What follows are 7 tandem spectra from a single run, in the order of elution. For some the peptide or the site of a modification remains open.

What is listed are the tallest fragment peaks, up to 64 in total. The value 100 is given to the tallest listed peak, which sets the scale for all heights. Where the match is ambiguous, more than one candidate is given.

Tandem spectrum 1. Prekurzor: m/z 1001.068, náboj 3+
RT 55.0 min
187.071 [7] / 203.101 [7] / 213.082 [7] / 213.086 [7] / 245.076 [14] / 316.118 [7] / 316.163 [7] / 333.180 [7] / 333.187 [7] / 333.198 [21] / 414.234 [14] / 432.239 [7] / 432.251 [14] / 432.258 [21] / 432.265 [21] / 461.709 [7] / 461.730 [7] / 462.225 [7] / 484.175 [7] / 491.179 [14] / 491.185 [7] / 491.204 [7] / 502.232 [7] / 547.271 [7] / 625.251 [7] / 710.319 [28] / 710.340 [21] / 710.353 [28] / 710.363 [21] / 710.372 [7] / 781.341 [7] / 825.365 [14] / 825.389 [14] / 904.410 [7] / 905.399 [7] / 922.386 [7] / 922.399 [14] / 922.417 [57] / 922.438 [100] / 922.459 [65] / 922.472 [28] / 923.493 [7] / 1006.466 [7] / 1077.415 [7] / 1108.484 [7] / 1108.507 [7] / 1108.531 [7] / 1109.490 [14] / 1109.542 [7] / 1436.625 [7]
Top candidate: AAGGEEHT[+79.9663]GITDDEADDEGEPDYDVASR [0.75] or AAGGEEHTGIT[+79.9663]DDEADDEGEPDYDVASR [0.10]
The peaks do not settle the modification site.
Organism: Chlamydomonas reinhardtii
Interpreted peaks under the best match:
187.071 [7] ? / 203.101 [7] ? / 213.082 [7] ? / 213.086 [7] ? / 245.076 [14] ? / 316.118 [7] ? / 316.163 [7] y3-NH3 / 333.180 [7] ? / 333.187 [7] y3 / 333.198 [21] ? / 414.234 [14] ? / 432.239 [7] ? / 432.251 [14] ? / 432.258 [21] y4 / 432.265 [21] ? / 461.709 [7] y8^2 / 461.730 [7] ? / 462.225 [7] ? / 484.175 [7] ? / 491.179 [14] ? / 491.185 [7] ? / 491.204 [7] ? / 502.232 [7] ? / 547.271 [7] y5 / 625.251 [7] ? / 710.319 [28] ? / 710.340 [21] ? / 710.353 [28] y6 / 710.363 [21] ? / 710.372 [7] ? / 781.341 [7] ? / 825.365 [14] y7 / 825.389 [14] ? / 904.410 [7] y8-H2O / 905.399 [7] b10-H3PO4 / 922.386 [7] ? / 922.399 [14] ? / 922.417 [57] y8 / 922.438 [100] ? / 922.459 [65] ? / 922.472 [28] ? / 923.493 [7] ? / 1006.466 [7] b11-H3PO4 / 1077.415 [7] ? / 1108.484 [7] y10 / 1108.507 [7] ? / 1108.531 [7] ? / 1109.490 [14] ? / 1109.542 [7] ? / 1436.625 [7] ?

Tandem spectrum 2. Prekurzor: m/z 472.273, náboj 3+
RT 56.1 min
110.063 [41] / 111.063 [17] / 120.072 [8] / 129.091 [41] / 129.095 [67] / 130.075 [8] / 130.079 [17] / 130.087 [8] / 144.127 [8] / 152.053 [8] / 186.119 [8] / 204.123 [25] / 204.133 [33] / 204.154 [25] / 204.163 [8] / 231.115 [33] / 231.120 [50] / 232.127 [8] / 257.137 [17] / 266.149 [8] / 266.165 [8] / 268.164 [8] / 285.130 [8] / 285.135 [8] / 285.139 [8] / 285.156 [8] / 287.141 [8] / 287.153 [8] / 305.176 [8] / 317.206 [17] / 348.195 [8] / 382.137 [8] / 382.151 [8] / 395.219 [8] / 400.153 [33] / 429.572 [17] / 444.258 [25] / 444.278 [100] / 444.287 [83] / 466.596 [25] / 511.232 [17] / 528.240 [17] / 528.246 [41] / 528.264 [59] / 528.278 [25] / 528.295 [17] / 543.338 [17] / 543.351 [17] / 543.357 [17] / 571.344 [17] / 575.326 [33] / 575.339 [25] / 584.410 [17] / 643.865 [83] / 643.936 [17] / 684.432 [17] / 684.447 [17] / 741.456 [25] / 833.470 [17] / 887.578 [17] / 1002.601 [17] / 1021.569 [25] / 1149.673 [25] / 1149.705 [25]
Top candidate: KHFDFRPGLIGK [0.90]
Molecular formula: C67H103N19O15
Theoretical neutral mass: 1413.7881 Da
Interpreted peaks:
110.063 [41] ? / 111.063 [17] ? / 120.072 [8] ? / 129.091 [41] ? / 129.095 [67] ? / 130.075 [8] ? / 130.079 [17] ? / 130.087 [8] y1-NH3 / 144.127 [8] ? / 152.053 [8] ? / 186.119 [8] ? / 204.123 [25] ? / 204.133 [33] y2 / 204.154 [25] ? / 204.163 [8] ? / 231.115 [33] ? / 231.120 [50] ? / 232.127 [8] ? / 257.137 [17] ? / 266.149 [8] ? / 266.165 [8] b2 / 268.164 [8] ? / 285.130 [8] ? / 285.135 [8] ? / 285.139 [8] ? / 285.156 [8] ? / 287.141 [8] ? / 287.153 [8] ? / 305.176 [8] ? / 317.206 [17] ? / 348.195 [8] ? / 382.137 [8] ? / 382.151 [8] ? / 395.219 [8] b3-H2O / 400.153 [33] ? / 429.572 [17] y11^3 / 444.258 [25] ? / 444.278 [100] y8^2 / 444.287 [83] ? / 466.596 [25] precursor-NH3^3 / 511.232 [17] b4-NH3 / 528.240 [17] ? / 528.246 [41] ? / 528.264 [59] b4 / 528.278 [25] ? / 528.295 [17] ? / 543.338 [17] ? / 543.351 [17] ? / 543.357 [17] ? / 571.344 [17] ? / 575.326 [33] y10^2 / 575.339 [25] ? / 584.410 [17] ? / 643.865 [83] y11^2 / 643.936 [17] ? / 684.432 [17] ? / 684.447 [17] ? / 741.456 [25] ? / 833.470 [17] ? / 887.578 [17] ? / 1002.601 [17] ? / 1021.569 [25] ? / 1149.673 [25] y10 / 1149.705 [25] ?

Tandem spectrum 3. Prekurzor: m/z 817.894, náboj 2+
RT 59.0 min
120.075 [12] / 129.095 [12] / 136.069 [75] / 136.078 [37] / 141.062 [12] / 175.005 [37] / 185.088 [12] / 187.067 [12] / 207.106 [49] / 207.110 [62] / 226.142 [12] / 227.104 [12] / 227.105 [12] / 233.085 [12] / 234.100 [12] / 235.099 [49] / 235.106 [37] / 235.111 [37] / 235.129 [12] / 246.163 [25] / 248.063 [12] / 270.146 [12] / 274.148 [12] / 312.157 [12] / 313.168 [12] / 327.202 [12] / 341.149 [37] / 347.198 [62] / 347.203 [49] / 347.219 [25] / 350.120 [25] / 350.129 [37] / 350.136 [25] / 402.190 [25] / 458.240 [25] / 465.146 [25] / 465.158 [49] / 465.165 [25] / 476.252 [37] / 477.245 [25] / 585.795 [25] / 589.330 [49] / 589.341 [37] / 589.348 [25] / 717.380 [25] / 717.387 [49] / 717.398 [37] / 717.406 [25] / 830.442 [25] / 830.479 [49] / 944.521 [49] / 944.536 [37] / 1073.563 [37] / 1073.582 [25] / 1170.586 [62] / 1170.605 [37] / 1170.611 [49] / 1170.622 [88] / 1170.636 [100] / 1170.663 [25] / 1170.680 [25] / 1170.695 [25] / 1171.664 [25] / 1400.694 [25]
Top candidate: YADDPENLQLETAR [0.99]
Molecular formula: C69H107N19O27
Theoretical neutral mass: 1633.7584 Da
Organism: Chlamydomonas reinhardtii
Interpreted peaks:
120.075 [12] ? / 129.095 [12] ? / 136.069 [75] ? / 136.078 [37] Imm-Y / 141.062 [12] ? / 175.005 [37] ? / 185.088 [12] ? / 187.067 [12] ? / 207.106 [49] ? / 207.110 [62] a2 / 226.142 [12] ? / 227.104 [12] ? / 227.105 [12] ? / 233.085 [12] ? / 234.100 [12] ? / 235.099 [49] ? / 235.106 [37] b2 / 235.111 [37] ? / 235.129 [12] ? / 246.163 [25] ? / 248.063 [12] ? / 270.146 [12] ? / 274.148 [12] ? / 312.157 [12] ? / 313.168 [12] ? / 327.202 [12] ? / 341.149 [37] ? / 347.198 [62] ? / 347.203 [49] y3 / 347.219 [25] ? / 350.120 [25] ? / 350.129 [37] ? / 350.136 [25] b3 / 402.190 [25] ? / 458.240 [25] y4-H2O / 465.146 [25] ? / 465.158 [49] b4 / 465.165 [25] ? / 476.252 [37] y4 / 477.245 [25] ? / 585.795 [25] ? / 589.330 [49] y5 / 589.341 [37] ? / 589.348 [25] ? / 717.380 [25] ? / 717.387 [49] y6 / 717.398 [37] ? / 717.406 [25] ? / 830.442 [25] ? / 830.479 [49] y7 / 944.521 [49] y8 / 944.536 [37] ? / 1073.563 [37] y9 / 1073.582 [25] ? / 1170.586 [62] ? / 1170.605 [37] ? / 1170.611 [49] y10 / 1170.622 [88] ? / 1170.636 [100] ? / 1170.663 [25] ? / 1170.680 [25] ? / 1170.695 [25] ? / 1171.664 [25] ? / 1400.694 [25] ?

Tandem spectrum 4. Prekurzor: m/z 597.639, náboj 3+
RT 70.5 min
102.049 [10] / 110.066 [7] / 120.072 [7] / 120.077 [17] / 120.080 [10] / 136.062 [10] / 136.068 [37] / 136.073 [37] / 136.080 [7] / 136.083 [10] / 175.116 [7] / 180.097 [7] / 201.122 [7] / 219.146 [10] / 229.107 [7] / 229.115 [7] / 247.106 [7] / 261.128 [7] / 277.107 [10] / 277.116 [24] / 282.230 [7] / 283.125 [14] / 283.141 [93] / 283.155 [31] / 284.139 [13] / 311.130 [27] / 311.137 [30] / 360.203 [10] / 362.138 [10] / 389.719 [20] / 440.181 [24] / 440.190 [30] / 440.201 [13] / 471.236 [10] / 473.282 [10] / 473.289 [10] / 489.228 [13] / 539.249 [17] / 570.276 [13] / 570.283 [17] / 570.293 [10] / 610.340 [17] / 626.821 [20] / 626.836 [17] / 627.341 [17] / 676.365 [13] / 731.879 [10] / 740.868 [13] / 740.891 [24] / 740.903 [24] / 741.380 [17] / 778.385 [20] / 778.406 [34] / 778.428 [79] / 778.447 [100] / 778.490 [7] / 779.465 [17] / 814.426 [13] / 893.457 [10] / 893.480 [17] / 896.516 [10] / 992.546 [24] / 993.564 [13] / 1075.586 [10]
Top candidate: YFEVIM[+15.9949]VDPAHNAIR [0.99]
Molecular formula: C81H123N21O23S
Theoretical neutral mass: 1789.8821 Da
Organism: Chlamydomonas reinhardtii
Interpreted peaks:
102.049 [10] ? / 110.066 [7] ? / 120.072 [7] ? / 120.077 [17] ? / 120.080 [10] Imm-F / 136.062 [10] ? / 136.068 [37] ? / 136.073 [37] Imm-Y / 136.080 [7] ? / 136.083 [10] ? / 175.116 [7] y1 / 180.097 [7] ? / 201.122 [7] ? / 219.146 [10] ? / 229.107 [7] ? / 229.115 [7] ? / 247.106 [7] ? / 261.128 [7] ? / 277.107 [10] ? / 277.116 [24] ? / 282.230 [7] ? / 283.125 [14] ? / 283.141 [93] a2 / 283.155 [31] ? / 284.139 [13] ? / 311.130 [27] ? / 311.137 [30] b2 / 360.203 [10] ? / 362.138 [10] internal M[+15.9949]VD / 389.719 [20] y7^2 / 440.181 [24] b3 / 440.190 [30] ? / 440.201 [13] ? / 471.236 [10] ? / 473.282 [10] y4 / 473.289 [10] ? / 489.228 [13] ? / 539.249 [17] b4 / 570.276 [13] ? / 570.283 [17] y10^2 / 570.293 [10] ? / 610.340 [17] y5 / 626.821 [20] y11^2 / 626.836 [17] ? / 627.341 [17] ? / 676.365 [13] y12^2 / 731.879 [10] y13-H2O^2 / 740.868 [13] ? / 740.891 [24] y13^2 / 740.903 [24] ? / 741.380 [17] ? / 778.385 [20] ? / 778.406 [34] ? / 778.428 [79] y7 / 778.447 [100] ? / 778.490 [7] ? / 779.465 [17] ? / 814.426 [13] y14^2 / 893.457 [10] y8 / 893.480 [17] ? / 896.516 [10] ? / 992.546 [24] y9 / 993.564 [13] ? / 1075.586 [10] ?

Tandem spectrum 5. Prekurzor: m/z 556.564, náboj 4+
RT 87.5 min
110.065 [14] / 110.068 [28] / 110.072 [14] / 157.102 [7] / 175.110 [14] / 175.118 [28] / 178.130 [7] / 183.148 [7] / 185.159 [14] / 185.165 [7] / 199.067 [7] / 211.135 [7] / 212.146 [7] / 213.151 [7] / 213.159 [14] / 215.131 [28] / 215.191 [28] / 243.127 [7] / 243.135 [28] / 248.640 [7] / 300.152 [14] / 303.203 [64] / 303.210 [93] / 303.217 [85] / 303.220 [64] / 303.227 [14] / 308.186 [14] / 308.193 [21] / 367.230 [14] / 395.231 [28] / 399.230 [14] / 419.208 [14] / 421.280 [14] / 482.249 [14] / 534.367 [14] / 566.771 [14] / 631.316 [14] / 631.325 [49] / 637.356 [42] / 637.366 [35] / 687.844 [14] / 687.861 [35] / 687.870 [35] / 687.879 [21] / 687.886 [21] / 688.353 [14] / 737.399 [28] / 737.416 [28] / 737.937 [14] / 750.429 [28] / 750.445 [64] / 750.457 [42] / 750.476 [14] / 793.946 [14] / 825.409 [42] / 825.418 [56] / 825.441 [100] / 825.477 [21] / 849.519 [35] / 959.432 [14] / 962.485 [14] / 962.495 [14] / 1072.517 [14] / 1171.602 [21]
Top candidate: IESPPILVIEGLHPFYDKR [0.99]
Molecular formula: C105H163N25O28
Theoretical neutral mass: 2222.2099 Da
Organism: Chlamydomonas reinhardtii
Interpreted peaks:
110.065 [14] ? / 110.068 [28] ? / 110.072 [14] Imm-H / 157.102 [7] ? / 175.110 [14] ? / 175.118 [28] y1 / 178.130 [7] ? / 183.148 [7] ? / 185.159 [14] ? / 185.165 [7] ? / 199.067 [7] ? / 211.135 [7] ? / 212.146 [7] ? / 213.151 [7] ? / 213.159 [14] ? / 215.131 [28] ? / 215.191 [28] ? / 243.127 [7] ? / 243.135 [28] b2 / 248.640 [7] ? / 300.152 [14] ? / 303.203 [64] ? / 303.210 [93] ? / 303.217 [85] y2 / 303.220 [64] ? / 303.227 [14] ? / 308.186 [14] ? / 308.193 [21] ? / 367.230 [14] ? / 395.231 [28] internal SPPI / 399.230 [14] ? / 419.208 [14] ? / 421.280 [14] internal PPIL / 482.249 [14] ? / 534.367 [14] ? / 566.771 [14] ? / 631.316 [14] y10^2 / 631.325 [49] ? / 637.356 [42] b6 / 637.366 [35] ? / 687.844 [14] ? / 687.861 [35] y11^2 / 687.870 [35] ? / 687.879 [21] ? / 687.886 [21] ? / 688.353 [14] ? / 737.399 [28] y12^2 / 737.416 [28] ? / 737.937 [14] ? / 750.429 [28] ? / 750.445 [64] b7 / 750.457 [42] ? / 750.476 [14] ? / 793.946 [14] y13^2 / 825.409 [42] ? / 825.418 [56] y6 / 825.441 [100] ? / 825.477 [21] ? / 849.519 [35] b8 / 959.432 [14] ? / 962.485 [14] y7 / 962.495 [14] ? / 1072.517 [14] ? / 1171.602 [21] ?

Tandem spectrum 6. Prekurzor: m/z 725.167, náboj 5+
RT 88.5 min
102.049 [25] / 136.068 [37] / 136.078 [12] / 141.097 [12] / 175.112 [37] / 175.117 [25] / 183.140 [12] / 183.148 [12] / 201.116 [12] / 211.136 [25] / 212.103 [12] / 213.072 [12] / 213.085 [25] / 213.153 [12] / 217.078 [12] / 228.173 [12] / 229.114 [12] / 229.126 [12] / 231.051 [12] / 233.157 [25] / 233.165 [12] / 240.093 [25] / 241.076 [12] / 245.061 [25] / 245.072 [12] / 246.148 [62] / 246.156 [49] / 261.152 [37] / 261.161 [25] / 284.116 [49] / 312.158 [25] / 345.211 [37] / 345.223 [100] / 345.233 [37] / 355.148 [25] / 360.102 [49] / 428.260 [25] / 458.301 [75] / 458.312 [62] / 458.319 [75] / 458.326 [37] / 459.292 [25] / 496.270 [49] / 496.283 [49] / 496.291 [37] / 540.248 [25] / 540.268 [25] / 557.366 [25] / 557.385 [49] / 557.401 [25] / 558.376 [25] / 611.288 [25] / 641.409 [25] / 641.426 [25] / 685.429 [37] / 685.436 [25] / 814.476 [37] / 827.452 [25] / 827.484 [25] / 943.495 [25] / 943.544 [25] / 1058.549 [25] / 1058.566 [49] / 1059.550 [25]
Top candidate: FIAPLVADPDVPGEAGGAADLDDEDLDEEQVLVAR [0.90]
Molecular formula: C157H245N39O59
Theoretical neutral mass: 3620.7370 Da
Organism: Chlamydomonas reinhardtii
Interpreted peaks:
102.049 [25] ? / 136.068 [37] ? / 136.078 [12] ? / 141.097 [12] ? / 175.112 [37] ? / 175.117 [25] y1 / 183.140 [12] ? / 183.148 [12] ? / 201.116 [12] ? / 211.136 [25] ? / 212.103 [12] ? / 213.072 [12] ? / 213.085 [25] ? / 213.153 [12] ? / 217.078 [12] ? / 228.173 [12] ? / 229.114 [12] ? / 229.126 [12] y2-NH3 / 231.051 [12] ? / 233.157 [25] ? / 233.165 [12] a2 / 240.093 [25] ? / 241.076 [12] ? / 245.061 [25] ? / 245.072 [12] ? / 246.148 [62] ? / 246.156 [49] y2 / 261.152 [37] ? / 261.161 [25] b2 / 284.116 [49] ? / 312.158 [25] internal PDV / 345.211 [37] ? / 345.223 [100] y3 / 345.233 [37] ? / 355.148 [25] ? / 360.102 [49] internal DDE / 428.260 [25] ? / 458.301 [75] ? / 458.312 [62] y4 / 458.319 [75] ? / 458.326 [37] ? / 459.292 [25] ? / 496.270 [49] ? / 496.283 [49] ? / 496.291 [37] ? / 540.248 [25] ? / 540.268 [25] ? / 557.366 [25] ? / 557.385 [49] y5 / 557.401 [25] ? / 558.376 [25] ? / 611.288 [25] ? / 641.409 [25] b6 / 641.426 [25] ? / 685.429 [37] ? / 685.436 [25] y6 / 814.476 [37] y7 / 827.452 [25] b8 / 827.484 [25] ? / 943.495 [25] ? / 943.544 [25] ? / 1058.549 [25] y9 / 1058.566 [49] ? / 1059.550 [25] y9 13C

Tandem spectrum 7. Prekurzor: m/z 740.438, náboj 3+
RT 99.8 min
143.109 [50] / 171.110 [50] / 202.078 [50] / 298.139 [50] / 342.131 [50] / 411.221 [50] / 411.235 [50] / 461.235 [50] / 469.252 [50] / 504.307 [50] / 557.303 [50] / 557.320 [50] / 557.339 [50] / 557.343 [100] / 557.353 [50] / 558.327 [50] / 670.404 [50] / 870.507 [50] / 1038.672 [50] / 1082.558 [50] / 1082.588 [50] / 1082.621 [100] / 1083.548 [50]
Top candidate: VAVLGLTSLLAVPDEALPAEIK [0.90]
Molecular formula: C102H175N23O31
Theoretical neutral mass: 2218.2824 Da
Organism: Chlamydomonas reinhardtii
Interpreted peaks:
143.109 [50] ? / 171.110 [50] b2 / 202.078 [50] ? / 298.139 [50] internal PAE / 342.131 [50] internal PDE / 411.221 [50] internal EALP / 411.235 [50] ? / 461.235 [50] ? / 469.252 [50] ? / 504.307 [50] ? / 557.303 [50] ? / 557.320 [50] ? / 557.339 [50] y5 / 557.343 [100] ? / 557.353 [50] ? / 558.327 [50] ? / 670.404 [50] y6 / 870.507 [50] y8 / 1038.672 [50] b11 / 1082.558 [50] y10 / 1082.588 [50] ? / 1082.621 [100] ? / 1083.548 [50] ?

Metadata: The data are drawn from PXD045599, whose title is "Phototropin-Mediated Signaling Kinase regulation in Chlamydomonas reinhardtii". The sample under study is from Chlamydomonas reinhardtii. Digestion protease: trypsin. Instrument for these spectra: TripleTOF 5600.